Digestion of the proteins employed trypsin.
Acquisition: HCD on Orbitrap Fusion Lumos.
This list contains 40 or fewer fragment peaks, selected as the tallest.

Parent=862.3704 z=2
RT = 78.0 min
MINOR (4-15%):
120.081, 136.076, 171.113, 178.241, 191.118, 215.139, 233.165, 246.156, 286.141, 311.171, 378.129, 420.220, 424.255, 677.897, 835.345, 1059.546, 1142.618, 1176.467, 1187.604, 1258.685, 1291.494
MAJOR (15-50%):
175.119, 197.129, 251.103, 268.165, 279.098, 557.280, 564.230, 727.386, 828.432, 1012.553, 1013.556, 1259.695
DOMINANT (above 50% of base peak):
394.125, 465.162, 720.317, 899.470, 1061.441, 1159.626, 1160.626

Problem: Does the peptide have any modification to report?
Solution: The answer is no.

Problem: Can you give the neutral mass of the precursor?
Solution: Take the m/z, subtract 1.00728, multiply what remains by 2, and you get 1722.726 Da.

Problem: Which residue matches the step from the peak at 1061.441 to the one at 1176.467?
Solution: The difference is 115.026, which corresponds to aspartate (D), residue mass 115.027.

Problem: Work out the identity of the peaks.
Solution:
120.081 → Imm-F
175.119 → y(1)
197.129 → b(2)-H2O
215.139 → b(2)
268.165 → b(3)-H2O
378.129 → int(FDD)
720.317 → y(6)
835.345 → y(7)
1061.441 → y(9)
1176.467 → y(10)
1291.494 → y(11)

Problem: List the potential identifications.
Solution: LTAFDDPEDPMAMDR (confidence 99%)
Likely interfering peptide: DYDAVFIATGLHASSR [z=2] - b(2) 279.098, b(3) 394.125, y(4) 420.220, b(4) 465.162, y(5) 557.280, b(5) 564.230, y(7) 727.386, y(8) 828.432, y(9) 899.470, y(10) 1012.553, y(11) 1159.626, y(12) 1258.685